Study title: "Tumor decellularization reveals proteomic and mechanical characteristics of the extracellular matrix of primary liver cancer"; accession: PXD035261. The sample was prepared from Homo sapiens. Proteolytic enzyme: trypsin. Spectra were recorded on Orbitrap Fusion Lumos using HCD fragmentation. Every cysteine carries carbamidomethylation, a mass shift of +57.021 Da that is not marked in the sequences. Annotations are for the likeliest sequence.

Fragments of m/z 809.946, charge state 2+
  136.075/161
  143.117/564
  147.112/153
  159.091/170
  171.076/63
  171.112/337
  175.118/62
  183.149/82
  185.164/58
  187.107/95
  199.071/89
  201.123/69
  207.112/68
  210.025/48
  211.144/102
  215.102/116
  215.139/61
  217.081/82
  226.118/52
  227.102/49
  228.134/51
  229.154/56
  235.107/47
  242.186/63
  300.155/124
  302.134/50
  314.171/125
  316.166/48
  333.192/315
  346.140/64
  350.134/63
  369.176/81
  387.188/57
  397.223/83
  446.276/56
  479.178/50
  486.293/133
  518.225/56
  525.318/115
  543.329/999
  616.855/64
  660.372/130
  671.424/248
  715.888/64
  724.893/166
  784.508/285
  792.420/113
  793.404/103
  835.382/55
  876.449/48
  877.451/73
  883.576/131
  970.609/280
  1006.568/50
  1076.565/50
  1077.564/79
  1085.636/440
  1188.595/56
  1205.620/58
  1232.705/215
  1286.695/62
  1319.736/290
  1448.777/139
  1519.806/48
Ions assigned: 147.112 y1 | 333.192 y2 | 446.276 y3 | 543.329 y4 | 671.424 y5 | 784.508 y6 | 883.576 y7 | 970.609 y8 | 1085.636 y9 | 1232.705 y10 | 616.855 y10^2+ | 1319.736 y11 | 660.372 y11^2+ | 1448.777 y12 | 724.893 y12^2+ | 171.112 b2 | 300.155 b3 | 387.188 b4 | 835.382 b8 | 1076.565 b10 | 1286.695 b12 | 316.166 y2-17 | 525.318 y4-18 | 715.888 y12-18^2+ | 369.176 b4-18 | 143.117 a2 | 183.149 internal PL-28 | 187.107 internal SV | 199.071 internal ES-18 | 207.112 internal SF-28 | 211.144 internal PL | 217.081 internal ES | 235.107 internal SF | 242.186 internal LK | 302.134 internal DSV | 350.134 internal SFD | 397.223 internal PLW | 479.178 internal ESFD | 159.091 W immonium
Call: GIESFDSVLKPLWK 99%
Modifications: none; Elemental formula: C77H119N17O21; Monoisotopic mass: 1617.8766 Da; Matched intensity: 78%; Backbone bonds with an ion: 12 of 13; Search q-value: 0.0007; From protein: Splicing factor 3B subunit 1 (SF3B1, O75533); Organism: Homo sapiens; Precursor neutral mass: 1617.877 Da